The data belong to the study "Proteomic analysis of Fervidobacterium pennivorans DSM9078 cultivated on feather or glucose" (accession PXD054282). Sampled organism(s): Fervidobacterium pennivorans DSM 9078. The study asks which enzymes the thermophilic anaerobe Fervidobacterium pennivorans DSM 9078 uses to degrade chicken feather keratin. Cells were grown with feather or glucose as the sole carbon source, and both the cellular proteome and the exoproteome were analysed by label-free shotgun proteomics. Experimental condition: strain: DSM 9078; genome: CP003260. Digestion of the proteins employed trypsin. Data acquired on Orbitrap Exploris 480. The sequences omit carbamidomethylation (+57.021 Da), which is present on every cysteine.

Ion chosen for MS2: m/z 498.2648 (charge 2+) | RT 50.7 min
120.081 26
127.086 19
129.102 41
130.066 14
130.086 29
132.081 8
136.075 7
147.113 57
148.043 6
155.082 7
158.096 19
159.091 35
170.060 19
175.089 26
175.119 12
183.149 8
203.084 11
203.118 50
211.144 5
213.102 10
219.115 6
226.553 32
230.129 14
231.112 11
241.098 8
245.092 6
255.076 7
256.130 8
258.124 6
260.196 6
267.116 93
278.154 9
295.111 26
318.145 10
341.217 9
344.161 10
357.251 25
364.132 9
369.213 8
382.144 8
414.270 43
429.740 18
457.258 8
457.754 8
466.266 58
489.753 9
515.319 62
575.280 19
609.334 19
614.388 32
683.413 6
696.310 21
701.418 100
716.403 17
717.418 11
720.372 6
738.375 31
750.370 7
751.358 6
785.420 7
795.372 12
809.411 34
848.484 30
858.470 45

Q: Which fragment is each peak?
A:
mz,ion
147.113,y1 +K
260.196,y2 +L
357.251,y3 +P
414.270,y4 +G
515.319,y5 +T
614.388,y6 +V
701.418,y7 +S
848.484,y8 +F
295.111,b2 +M[Oxidation]F
382.144,b3 +S
129.102,y1-H2O
130.086,y1-NH3
683.413,y7-H2O
231.112,b2-CH4SO
318.145,b3-CH4SO
364.132,b3-H2O
575.280,b6-CH4SO
785.420,b8-CH4SO
267.116,a2
466.266,prec-CH4SO++
489.753,prec-NH3++
127.086,internal GP-CO
155.082,internal GP
183.149,internal PL-CO
211.144,internal PL
256.130,internal TGP
369.213,internal TGPL
120.081,imm(F)

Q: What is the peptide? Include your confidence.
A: {"M[Oxidation]FSVTGPLK": "99%"}

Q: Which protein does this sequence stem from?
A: NADH:ubiquinone oxidoreductase, NADH-binding (51 kD) subunit (Ferpe_0861, H9UBT2), residues 390 to 398.

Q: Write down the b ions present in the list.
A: b2 and b3.

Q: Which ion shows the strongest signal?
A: m/z 701.418, ion y7, the last 7 residues (SVTGPLK), charge 1+.

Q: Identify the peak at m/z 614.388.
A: The identity of the m/z 614.388 peak is y6: the last 6 residues (VTGPLK), charge 1+.